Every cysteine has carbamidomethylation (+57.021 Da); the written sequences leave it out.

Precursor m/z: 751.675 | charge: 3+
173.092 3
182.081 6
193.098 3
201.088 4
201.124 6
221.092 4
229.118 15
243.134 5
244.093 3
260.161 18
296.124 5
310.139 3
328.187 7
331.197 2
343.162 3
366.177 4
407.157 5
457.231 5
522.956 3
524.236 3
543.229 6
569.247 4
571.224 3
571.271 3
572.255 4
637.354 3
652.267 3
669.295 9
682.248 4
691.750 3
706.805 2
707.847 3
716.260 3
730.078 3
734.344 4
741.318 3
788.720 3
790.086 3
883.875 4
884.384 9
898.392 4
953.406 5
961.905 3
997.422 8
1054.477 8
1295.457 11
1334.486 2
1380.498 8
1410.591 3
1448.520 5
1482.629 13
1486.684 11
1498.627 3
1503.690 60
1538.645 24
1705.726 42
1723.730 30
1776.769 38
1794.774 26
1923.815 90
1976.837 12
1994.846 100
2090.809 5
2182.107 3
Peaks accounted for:
260.16 y2 +LQ
331.20 y3 +A
229.12 b2 +VE
366.18 b3 +H
1410.59 b13
741.32 b14++ +A
1538.65 b15 +G
961.91 b19++
997.42 b20++ +A
243.13 y2-NH3
201.12 a2
Potential peptides:
1) VEHGFETASHEGEAGPSAEALQ [90%]
Formula: C95H141N27O37
Explained intensity: 13%
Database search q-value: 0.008
Source protein: Nucleus accumbens-associated protein 1 (NACC1, Q96RE7)
Protein positions: 506-527
Neutral mass: 2252.003 Da

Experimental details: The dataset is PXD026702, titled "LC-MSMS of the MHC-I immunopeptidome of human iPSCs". The sample was sourced from Homo sapiens. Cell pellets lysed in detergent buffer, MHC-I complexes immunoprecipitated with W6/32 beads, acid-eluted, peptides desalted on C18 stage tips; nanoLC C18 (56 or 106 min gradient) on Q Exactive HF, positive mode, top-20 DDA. Experimental condition: strain: Fibro-iPSC; material: cells; treatment: untreated; extract: MHC class I immunoprecipitation (W6/32). Enzyme field: none; sample not digested. These spectra were measured on Q Exactive HF.